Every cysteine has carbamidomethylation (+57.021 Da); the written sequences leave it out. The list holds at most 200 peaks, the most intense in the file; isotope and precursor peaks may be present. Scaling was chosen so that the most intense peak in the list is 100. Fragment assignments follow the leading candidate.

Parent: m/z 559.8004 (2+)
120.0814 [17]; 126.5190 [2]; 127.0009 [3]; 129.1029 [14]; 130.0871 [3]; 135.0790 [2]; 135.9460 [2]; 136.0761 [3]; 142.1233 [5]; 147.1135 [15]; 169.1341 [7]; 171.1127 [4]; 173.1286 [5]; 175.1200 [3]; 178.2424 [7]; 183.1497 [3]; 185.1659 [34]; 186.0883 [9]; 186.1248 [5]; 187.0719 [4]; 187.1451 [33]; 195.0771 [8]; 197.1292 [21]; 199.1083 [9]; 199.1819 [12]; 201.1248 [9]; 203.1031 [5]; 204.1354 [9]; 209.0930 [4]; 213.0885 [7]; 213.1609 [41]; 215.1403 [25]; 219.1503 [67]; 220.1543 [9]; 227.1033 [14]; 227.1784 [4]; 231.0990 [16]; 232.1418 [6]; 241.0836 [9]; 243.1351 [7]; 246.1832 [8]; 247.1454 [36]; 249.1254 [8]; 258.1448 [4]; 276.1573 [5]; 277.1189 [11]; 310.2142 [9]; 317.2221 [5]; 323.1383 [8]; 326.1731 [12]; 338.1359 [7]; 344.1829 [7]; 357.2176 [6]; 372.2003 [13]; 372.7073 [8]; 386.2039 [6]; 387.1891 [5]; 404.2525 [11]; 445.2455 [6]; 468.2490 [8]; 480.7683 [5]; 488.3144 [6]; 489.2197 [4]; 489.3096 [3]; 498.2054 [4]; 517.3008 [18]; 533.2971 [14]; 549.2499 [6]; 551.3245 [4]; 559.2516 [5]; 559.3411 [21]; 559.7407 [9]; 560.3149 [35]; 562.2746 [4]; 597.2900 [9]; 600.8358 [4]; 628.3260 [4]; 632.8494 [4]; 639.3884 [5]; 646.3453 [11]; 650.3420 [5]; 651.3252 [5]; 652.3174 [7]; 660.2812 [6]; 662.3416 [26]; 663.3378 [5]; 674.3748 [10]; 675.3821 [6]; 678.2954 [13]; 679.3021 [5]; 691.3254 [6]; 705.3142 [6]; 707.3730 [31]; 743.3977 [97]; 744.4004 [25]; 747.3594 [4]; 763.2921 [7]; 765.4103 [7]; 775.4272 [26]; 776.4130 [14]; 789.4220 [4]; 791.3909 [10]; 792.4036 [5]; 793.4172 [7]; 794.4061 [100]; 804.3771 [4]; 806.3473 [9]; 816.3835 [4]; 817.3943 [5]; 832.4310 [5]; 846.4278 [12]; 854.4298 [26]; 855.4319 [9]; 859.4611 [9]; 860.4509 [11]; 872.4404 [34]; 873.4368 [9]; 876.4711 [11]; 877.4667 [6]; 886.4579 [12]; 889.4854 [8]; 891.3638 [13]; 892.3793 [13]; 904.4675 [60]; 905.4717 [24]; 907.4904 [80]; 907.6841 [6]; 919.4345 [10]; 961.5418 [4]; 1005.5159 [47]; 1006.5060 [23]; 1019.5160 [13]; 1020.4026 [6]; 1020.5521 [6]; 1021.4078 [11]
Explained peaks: 147.1135 y1; 204.1354 y2; 317.2221 y3; 404.2525 y4; 533.2971 y5; 662.3416 y6; 775.4272 y7; 904.4675 y8; 1005.5159 y9; 215.1403 b2; 344.1829 b3; 129.1029 y1-H2O; 130.0871 y1-NH3; 186.1248 y2-H2O; 258.1448 y5-H2O++; 886.4579 y8-H2O; 197.1292 b2-H2O; 326.1731 b3-H2O; 187.1451 a2; 387.1891 internal ESIG; 905.4717 y8 M+1
Rank 1: ITELEESIGK [near certain]
Elemental formula: C48H83N11O19
Precursor mass error: -0.4 ppm
Explained intensity: 22%
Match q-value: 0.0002
Protein match: Dynein heavy chain, cytoplasmic (dhc-1, Q19020)
Neutral mass: 1117.586 Da
Likely also present: VFEPELQEK [z=2] - 247.1454 b2; 276.1573 y2; 517.3008 y4; 646.3453 y5; 743.3977 y6; 872.4404 y7; 1019.5160 y8

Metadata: The specimen is from Caenorhabditis elegans. Digestion: trypsin. Fragmentation by HCD; spectra measured on Orbitrap Fusion Lumos.